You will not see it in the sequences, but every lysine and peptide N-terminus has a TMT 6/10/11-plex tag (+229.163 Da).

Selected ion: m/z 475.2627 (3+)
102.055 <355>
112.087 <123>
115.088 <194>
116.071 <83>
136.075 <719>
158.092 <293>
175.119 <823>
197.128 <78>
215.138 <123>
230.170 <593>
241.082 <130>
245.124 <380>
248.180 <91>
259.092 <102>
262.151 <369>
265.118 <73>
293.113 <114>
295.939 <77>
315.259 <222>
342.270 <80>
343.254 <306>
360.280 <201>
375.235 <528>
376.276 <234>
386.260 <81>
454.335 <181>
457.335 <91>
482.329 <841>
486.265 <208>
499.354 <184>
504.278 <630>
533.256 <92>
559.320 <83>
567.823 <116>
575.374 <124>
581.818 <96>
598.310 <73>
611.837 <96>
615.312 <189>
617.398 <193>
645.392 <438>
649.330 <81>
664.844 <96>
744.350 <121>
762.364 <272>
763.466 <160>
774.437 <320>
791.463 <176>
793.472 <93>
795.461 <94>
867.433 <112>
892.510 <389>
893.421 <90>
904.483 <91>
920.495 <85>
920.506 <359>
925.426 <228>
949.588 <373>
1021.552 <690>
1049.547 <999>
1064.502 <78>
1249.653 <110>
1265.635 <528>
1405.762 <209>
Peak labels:
m/z 102.06: imm(E)
m/z 112.09: imm(R-NH3)
m/z 136.08: imm(Y)
m/z 158.09: y1-NH3
m/z 175.12: y1
m/z 230.17: tag ion
m/z 241.08: int. EE-H2O
m/z 245.12: y2-NH3
m/z 259.09: int. EE
m/z 262.15: y2
m/z 265.12: int. YE-CO
m/z 293.11: int. YE
m/z 315.26: a1
m/z 343.25: b1
m/z 375.24: y3
m/z 482.33: b2-NH3
m/z 486.27: y4-H2O
m/z 499.35: b2
m/z 504.28: y4
m/z 581.82: b7 2+
m/z 615.31: y5-H2O
m/z 645.39: b3-NH3
m/z 744.35: y6-H2O
m/z 762.36: y6
m/z 763.47: a4
m/z 774.44: b4-NH3
m/z 791.46: b4
m/z 892.51: a5
m/z 920.51: b5
m/z 925.43: y7
m/z 1021.55: a6
m/z 1049.55: b6
m/z 1064.50: y8-NH3
m/z 1249.65: b8
Peptide matches:
1. IRYEEEISR (99%)
Molecular formula: C59[13C]4H103N16[15N]O20; Theoretical neutral mass: 1422.7670 Da; Share of listed intensity explained: 74%; Backbone bonds with an ion: 8 of 8; Order taken from the database: none

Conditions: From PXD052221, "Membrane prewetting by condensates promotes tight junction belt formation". Species of origin: Canis lupus familiaris. Sample conditions: strain: MDCK-II. For digestion, trypsin was used. Measured on Orbitrap Fusion Lumos.